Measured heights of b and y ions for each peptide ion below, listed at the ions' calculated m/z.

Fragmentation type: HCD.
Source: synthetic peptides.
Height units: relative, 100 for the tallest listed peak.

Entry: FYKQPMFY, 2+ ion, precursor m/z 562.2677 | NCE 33
182.0812(100) (y1),
284.1499(10) (b4^2),
311.1390(15) (b2),
329.1496(90) (y2),
332.6763(27) (b5^2),
398.1965(5) (b6^2),
439.2340(12) (b3),
460.1901(5) (y3),
557.2429(72) (y4),
567.2925(71) (b4),
664.3453(16) (b5),
795.3858(35) (b6),
813.3964(38) (y6),
942.4542(8) (b7),
976.4597(10) (y7)

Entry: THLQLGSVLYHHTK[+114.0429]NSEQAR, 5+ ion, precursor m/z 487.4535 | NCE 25
175.1190(4) (y1),
239.1139(16) (b2),
240.6319(9) (b4^2),
246.1561(6) (y2),
297.1739(3) (b5^2),
325.6847(4) (b6^2),
352.1979(14) (b3),
374.2146(21) (y3),
441.2167(4) (y10^3),
473.7387(3) (y7^2),
480.2565(97) (b4),
495.5712(19) (y11^3),
503.2572(6) (y4),
524.2625(7) (y8^2),
533.2659(61) (y12^3),
566.2886(36) (y13^3),
592.7920(9) (y9^2),
593.3406(9) (b5),
595.2993(54) (y14^3),
614.3065(100) (y15^3),
650.3621(7) (b6),
652.0012(8) (y16^3),
661.3214(21) (y10^2),
704.3322(11) (y6),
737.3940(7) (b7),
742.8531(33) (y11^2),
799.3951(37) (y12^2),
848.9293(3) (y13^2)

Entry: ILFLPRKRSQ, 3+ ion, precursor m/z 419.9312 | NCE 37
147.0764(9) (y1),
227.1754(4) (b2),
386.2328(14) (y6^2),
390.2096(2) (y3),
442.7749(10) (y7^2),
516.3091(100) (y8^2),
518.3045(7) (y4),
572.8511(85) (y9^2),
771.4584(6) (y6)

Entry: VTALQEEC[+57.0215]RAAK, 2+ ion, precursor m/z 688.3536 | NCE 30
147.1128(100) (y1),
201.1234(70) (b2),
218.1499(12) (y2),
272.1605(86) (b3),
289.1870(14) (y3),
385.2445(47) (b4),
445.2881(16) (y4),
579.7822(12) (b10^2),
588.2955(44) (y10^2),
605.3188(42) (y5),
638.8193(16) (y11^2),
734.3614(49) (y6),
863.4040(100) (y7),
991.4626(81) (y8),
1087.5200(16) (b9)

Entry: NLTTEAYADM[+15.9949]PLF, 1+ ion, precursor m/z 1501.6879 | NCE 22
376.2231(10) (y3),
523.2585(23) (y4),
559.2722(7) (b5),
630.3093(11) (b6),
709.3225(16) (y6),
793.3727(18) (b7),
864.4098(18) (b8),
872.3859(35) (y7),
943.4230(23) (y8),
979.4367(44) (b9),
1072.4656(7) (y9),
1126.4722(100) (b10),
1336.6089(25) (b12)

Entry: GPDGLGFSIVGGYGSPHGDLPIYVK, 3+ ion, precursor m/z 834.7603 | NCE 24
147.1128(7) (y1),
155.0815(7) (b2),
246.1812(7) (y2),
270.1085(22) (b3),
327.1299(11) (b4),
409.2445(7) (y3),
440.2140(41) (b5),
497.2354(11) (b6),
569.8164(11) (y10^2),
613.3324(7) (y11^2),
619.3813(7) (y5),
641.8431(7) (y12^2),
644.3038(11) (b7),
731.3359(4) (b8),
732.4655(7) (y6),
751.8856(11) (y14^2),
780.3963(44) (y15^2),
799.8835(4) (b17^2),
829.9305(44) (y16^2),
844.4199(7) (b9),
886.4725(22) (y17^2),
904.5139(7) (y8),
929.9885(56) (y18^2),
943.4883(7) (b10),
1003.5227(30) (y19^2),
1032.0334(100) (y20^2),
1047.5182(7) (b22^2),
1088.5754(7) (y21^2),
1117.0862(11) (y22^2),
1138.6255(11) (y10),
1174.5997(7) (y23^2),
1282.6790(4) (y12)

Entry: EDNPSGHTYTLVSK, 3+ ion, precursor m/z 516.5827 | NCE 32
147.1128(14) (y1),
234.1448(43) (y2),
245.0768(13) (b2),
333.2133(15) (y3),
359.1198(2) (b3),
446.2973(9) (y4),
474.7611(12) (y8^2),
503.2718(18) (y9^2),
546.7878(40) (y10^2),
547.3450(10) (y5),
595.3142(100) (y11^2),
652.3357(12) (y12^2),
709.8492(4) (y13^2),
710.4083(11) (y6),
811.4560(17) (y7),
948.5149(2) (y8),
1005.5364(5) (y9),
1092.5684(5) (y10)

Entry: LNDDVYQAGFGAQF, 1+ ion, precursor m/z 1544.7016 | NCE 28
228.1343(18) (b2),
294.1448(46) (y2),
422.2034(16) (y4),
458.1881(49) (b4),
557.2566(68) (b5),
569.2719(21) (y5),
626.2933(39) (y6),
697.3304(100) (y7),
720.3199(38) (b6),
825.3890(83) (y8),
848.3785(59) (b7),
919.4156(94) (b8),
976.4371(43) (b9),
988.4523(65) (y9),
1123.5055(53) (b10),
1180.5270(23) (b11),
1251.5641(35) (b12),
1379.6227(30) (b13)

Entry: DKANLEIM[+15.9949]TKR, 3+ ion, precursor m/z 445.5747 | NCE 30
175.1190(29) (y1),
202.6344(4) (y3^2),
244.1292(24) (b2),
276.1521(17) (y4^2),
303.2139(14) (y2),
315.1663(14) (b3),
332.6942(52) (y5^2),
336.1716(8) (b6^2),
397.2155(14) (y6^2),
404.2616(56) (y3),
429.2092(25) (b4),
453.7575(43) (y7^2),
510.7790(41) (y8^2),
542.2933(28) (b5),
546.2975(100) (y9^2),
551.2970(75) (y4),
610.3450(6) (y10^2),
664.3810(57) (y5),
671.3359(33) (b6),
784.4199(11) (b7),
793.4236(40) (y6),
906.5077(12) (y7)